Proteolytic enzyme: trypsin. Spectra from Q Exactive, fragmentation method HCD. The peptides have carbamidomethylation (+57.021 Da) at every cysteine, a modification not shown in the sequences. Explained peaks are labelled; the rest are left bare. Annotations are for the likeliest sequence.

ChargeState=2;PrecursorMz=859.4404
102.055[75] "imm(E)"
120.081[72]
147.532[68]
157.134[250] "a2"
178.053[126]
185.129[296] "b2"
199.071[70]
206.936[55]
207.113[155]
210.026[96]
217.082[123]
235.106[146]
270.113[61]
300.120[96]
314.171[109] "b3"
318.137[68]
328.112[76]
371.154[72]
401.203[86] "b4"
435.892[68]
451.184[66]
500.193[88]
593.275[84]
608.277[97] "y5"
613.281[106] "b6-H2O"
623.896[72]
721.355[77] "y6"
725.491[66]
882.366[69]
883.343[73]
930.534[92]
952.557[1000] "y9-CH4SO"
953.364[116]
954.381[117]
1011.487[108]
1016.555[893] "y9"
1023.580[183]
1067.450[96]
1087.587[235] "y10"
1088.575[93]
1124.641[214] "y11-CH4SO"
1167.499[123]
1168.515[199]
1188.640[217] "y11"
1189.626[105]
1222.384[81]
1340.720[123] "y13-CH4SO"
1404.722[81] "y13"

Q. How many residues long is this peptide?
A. Peptide length = 16 residues.

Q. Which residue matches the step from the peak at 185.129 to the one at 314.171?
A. The gap is 129.042, which matches glutamate (E), residue mass 129.043.

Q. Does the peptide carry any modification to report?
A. Yes. Modification list: oxidation on M12.

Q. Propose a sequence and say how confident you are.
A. ALESETAPVVIM[Oxidation]ATNR, 99%

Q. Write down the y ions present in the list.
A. y5, y6, y9, y10, y11 and y13.